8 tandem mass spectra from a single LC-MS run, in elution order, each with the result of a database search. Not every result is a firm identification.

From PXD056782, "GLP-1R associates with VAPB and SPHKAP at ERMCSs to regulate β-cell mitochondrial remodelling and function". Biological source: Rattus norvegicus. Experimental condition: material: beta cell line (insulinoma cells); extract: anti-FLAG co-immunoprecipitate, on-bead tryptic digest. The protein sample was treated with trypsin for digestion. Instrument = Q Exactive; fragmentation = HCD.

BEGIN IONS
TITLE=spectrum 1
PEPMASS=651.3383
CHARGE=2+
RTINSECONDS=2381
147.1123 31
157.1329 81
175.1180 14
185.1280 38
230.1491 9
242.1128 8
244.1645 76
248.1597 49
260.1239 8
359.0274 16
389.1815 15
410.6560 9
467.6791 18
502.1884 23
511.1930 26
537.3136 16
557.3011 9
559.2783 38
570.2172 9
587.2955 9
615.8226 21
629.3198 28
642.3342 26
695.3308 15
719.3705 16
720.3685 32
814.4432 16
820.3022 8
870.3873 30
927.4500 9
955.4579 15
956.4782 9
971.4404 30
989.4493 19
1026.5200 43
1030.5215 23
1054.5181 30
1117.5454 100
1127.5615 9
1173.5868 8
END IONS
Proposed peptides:
1. ALSSEGKPYVTK and a sodium ion in place of a proton (+21.982 Da), position not fixed by the fragments (0.90)
Annotation: 147.1123 is y_1; 157.1329 is a_2; 185.1280 is b_2; 230.1491 is y_2-H2O; 244.1645 is a_3; 248.1597 is y_2; 559.2783 is y_10^2+; 615.8226 is y_11^2+; 642.3342 is prec-H2O^2+; 695.3308 is b_7; 927.4500 is a_9; 955.4579 is b_9; 1026.5200 is a_10; 1030.5215 is y_9; 1054.5181 is b_10; 1117.5454 is y_10

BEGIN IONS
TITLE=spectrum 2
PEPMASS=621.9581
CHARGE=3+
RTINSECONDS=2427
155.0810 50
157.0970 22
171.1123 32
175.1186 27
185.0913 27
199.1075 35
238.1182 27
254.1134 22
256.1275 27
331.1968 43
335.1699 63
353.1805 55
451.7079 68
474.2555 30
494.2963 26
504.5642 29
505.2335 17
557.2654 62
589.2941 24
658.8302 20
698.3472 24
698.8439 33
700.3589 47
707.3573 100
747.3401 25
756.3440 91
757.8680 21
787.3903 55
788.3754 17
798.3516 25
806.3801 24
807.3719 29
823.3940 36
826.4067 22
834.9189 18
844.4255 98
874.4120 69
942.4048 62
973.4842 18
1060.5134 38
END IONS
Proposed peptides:
1. PGPTPSATNVGSSGRS(+79.97)PSK (0.80)
2. PGPTPSATNVGSSGRSPS(+79.97)K (0.10)
3. PGPTPSATNVGSS(+79.97)GRSPSK (0.05)
Annotation, assuming the first: 155.0810 is b_2; 157.0970 is y_3-H2O^2+; 171.1123 is int(PT-CO); 185.0913 is int(PS); 199.1075 is int(PT); 238.1182 is int(GPT-H2O); 256.1275 is int(GPT); 331.1968 is y_3; 335.1699 is b_4-H2O; 353.1805 is b_4; 589.2941 is prec-H3PO4^3+; 658.8302 is y_14-H3PO4^2+; 707.3573 is y_15-H3PO4^2+; 747.3401 is y_15-H2O^2+; 756.3440 is y_15^2+; 798.3516 is y_7; 823.3940 is b_9; 834.9189 is y_18-H3PO4^2+; 844.4255 is y_9-H3PO4; 942.4048 is y_9

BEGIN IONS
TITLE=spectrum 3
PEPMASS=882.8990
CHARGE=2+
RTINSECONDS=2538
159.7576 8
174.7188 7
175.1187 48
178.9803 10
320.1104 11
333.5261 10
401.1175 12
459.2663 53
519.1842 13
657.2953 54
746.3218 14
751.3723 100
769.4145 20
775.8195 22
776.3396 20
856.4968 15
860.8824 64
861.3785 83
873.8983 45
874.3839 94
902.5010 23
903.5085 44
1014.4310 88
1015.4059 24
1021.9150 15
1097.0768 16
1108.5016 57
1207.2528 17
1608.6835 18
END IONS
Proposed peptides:
1. ITPAHDQNDYEVGQR and a sodium ion in place of a proton (+21.982 Da), position not fixed by the fragments (0.40)
2. another sequence or form (0.60)
Annotation: 175.1187 is y_1; 459.2663 is y_4; 657.2953 is b_6; 751.3723 is y_6; 873.8983 is prec-H2O^2+; 874.3839 is prec-NH3^2+; 1014.4310 is b_9; 1108.5016 is y_9

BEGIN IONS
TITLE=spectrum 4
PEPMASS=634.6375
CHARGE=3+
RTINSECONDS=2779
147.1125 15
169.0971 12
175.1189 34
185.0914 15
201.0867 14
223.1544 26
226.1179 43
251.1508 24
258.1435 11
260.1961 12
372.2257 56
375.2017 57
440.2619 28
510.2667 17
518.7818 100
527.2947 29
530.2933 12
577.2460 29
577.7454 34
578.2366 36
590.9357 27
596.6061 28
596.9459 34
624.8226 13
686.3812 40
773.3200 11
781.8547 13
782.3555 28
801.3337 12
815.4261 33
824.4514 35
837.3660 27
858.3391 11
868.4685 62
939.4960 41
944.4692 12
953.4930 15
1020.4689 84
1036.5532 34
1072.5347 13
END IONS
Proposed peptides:
1. LPQMETEGAEEGKEPQK via the M+1 peak (0.90)
Annotation: 147.1125 is y_1; 258.1435 is y_2-NH3; 372.2257 is y_3; 596.6061 is y_16^3+; 596.9459 is y_16^3+ M+1; 686.3812 is y_6; 781.8547 is y_14^2+; 782.3555 is y_14^2+ M+1; 815.4261 is y_7; 837.3660 is y_15-NH3^2+; 944.4692 is y_8; 1072.5347 is y_10

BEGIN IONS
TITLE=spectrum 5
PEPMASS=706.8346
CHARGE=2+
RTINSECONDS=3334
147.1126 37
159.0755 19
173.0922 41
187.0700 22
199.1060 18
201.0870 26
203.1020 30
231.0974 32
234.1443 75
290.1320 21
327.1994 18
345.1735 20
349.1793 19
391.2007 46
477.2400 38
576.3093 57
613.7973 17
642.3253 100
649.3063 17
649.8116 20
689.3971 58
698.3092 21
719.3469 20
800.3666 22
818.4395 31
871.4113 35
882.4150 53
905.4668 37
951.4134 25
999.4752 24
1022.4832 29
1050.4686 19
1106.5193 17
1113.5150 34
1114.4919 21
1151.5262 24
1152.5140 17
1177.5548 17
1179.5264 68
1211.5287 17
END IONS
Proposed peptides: none found

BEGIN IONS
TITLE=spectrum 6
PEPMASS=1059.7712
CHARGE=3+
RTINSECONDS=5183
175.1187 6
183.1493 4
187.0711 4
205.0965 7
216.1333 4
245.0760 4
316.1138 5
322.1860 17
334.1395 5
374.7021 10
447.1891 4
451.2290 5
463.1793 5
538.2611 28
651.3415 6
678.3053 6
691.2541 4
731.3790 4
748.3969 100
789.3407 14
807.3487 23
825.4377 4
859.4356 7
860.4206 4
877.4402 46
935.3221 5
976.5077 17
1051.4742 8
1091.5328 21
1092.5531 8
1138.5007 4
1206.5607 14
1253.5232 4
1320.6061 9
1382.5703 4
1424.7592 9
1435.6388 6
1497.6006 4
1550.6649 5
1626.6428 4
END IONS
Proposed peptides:
1. FGEESKEPFSDEDEDDNDDVEPISEFR via the M+1 peak (0.99)
Annotation: 175.1187 is y_1; 187.0711 is int(GE); 205.0965 is b_2; 216.1333 is int(SK); 245.0760 is int(DE); 316.1138 is int(GEE); 322.1860 is y_2; 334.1395 is b_3; 374.7021 is y_6^2+; 447.1891 is int(PFSD); 451.2290 is y_3; 463.1793 is b_4; 538.2611 is y_4; 651.3415 is y_5; 678.3053 is b_6; 691.2541 is int(PFSDED); 748.3969 is y_6; 789.3407 is b_7-H2O; 807.3487 is b_7; 859.4356 is y_7-H2O; 860.4206 is y_7-NH3; 877.4402 is y_7; 976.5077 is y_8; 1051.4742 is b_9; 1091.5328 is y_9; 1138.5007 is b_10; 1206.5607 is y_10; 1253.5232 is b_11; 1320.6061 is y_11; 1382.5703 is b_12; 1435.6388 is y_12; 1497.6006 is b_13; 1550.6649 is y_13; 1626.6428 is b_14

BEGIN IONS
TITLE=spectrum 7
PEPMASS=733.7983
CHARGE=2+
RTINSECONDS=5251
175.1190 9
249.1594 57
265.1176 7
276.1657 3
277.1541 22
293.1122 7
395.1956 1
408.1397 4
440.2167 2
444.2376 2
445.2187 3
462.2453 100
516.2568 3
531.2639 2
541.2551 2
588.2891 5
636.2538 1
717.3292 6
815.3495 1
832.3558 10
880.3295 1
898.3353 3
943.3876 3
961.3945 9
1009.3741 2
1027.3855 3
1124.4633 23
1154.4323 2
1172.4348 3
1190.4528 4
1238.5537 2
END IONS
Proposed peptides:
1. YLYEDEGC(+31.99)WTR (0.85)
2. another sequence or form (0.15)
Annotation: 175.1190 is y_1; 249.1594 is a_2; 265.1176 is int(YE-CO); 276.1657 is y_2; 277.1541 is b_2; 293.1122 is int(YE); 408.1397 is int(YED); 440.2167 is b_3; 444.2376 is y_3-H2O; 445.2187 is y_3-NH3; 462.2453 is y_3; 636.2538 is y_5-H2O; 880.3295 is y_7-H2O; 898.3353 is y_7; 1009.3741 is y_8-H2O; 1027.3855 is y_8; 1172.4348 is y_9-H2O; 1190.4528 is y_9

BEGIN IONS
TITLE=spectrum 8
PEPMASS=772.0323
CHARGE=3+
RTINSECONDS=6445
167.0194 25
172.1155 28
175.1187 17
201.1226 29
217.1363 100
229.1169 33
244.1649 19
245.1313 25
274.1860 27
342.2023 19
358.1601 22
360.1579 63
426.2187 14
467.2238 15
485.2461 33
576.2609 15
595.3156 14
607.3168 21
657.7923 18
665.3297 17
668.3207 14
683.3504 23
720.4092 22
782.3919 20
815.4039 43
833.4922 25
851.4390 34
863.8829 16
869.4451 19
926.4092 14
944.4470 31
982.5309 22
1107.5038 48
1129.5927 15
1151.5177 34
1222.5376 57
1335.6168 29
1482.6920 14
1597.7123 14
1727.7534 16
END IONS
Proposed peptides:
1. MLDLLEDFLDYEGYKYER via the M+2 peak (0.99)
Annotation: 175.1187 is y_1; 201.1226 is int(LD-CO); 217.1363 is a_2; 229.1169 is int(LD); 245.1313 is b_2; 342.2023 is int(LDL); 358.1601 is int(LED); 360.1579 is b_3; 467.2238 is y_3; 595.3156 is y_4; 815.4039 is y_6; 863.8829 is y_13^2+; 944.4470 is y_7; 1107.5038 is y_8; 1222.5376 is y_9; 1335.6168 is y_10; 1482.6920 is y_11; 1597.7123 is y_12